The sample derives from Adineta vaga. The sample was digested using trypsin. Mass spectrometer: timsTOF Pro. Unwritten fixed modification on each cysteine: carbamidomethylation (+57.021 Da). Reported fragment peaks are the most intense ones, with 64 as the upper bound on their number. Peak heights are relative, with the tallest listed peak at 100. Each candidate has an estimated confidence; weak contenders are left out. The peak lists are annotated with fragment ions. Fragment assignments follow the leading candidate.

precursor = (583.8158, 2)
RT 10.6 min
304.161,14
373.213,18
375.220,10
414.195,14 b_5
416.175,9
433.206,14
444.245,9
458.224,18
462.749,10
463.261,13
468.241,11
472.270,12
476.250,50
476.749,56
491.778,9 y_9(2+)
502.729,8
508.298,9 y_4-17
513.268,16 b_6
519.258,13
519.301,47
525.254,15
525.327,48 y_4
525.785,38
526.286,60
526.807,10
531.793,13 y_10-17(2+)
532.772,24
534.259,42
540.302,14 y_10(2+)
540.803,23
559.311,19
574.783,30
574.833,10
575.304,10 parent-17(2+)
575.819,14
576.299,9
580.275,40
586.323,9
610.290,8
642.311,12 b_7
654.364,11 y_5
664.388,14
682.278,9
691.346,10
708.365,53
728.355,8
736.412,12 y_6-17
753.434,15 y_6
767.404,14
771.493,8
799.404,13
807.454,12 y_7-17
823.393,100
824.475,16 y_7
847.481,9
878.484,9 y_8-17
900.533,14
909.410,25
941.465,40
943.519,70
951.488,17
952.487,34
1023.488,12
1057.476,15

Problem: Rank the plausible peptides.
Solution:
1. SPSAAVEPPRR - near certain

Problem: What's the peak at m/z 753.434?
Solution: m/z 753.434 corresponds to y_6, i.e. the last 6 residues (VEPPRR), charge 1+.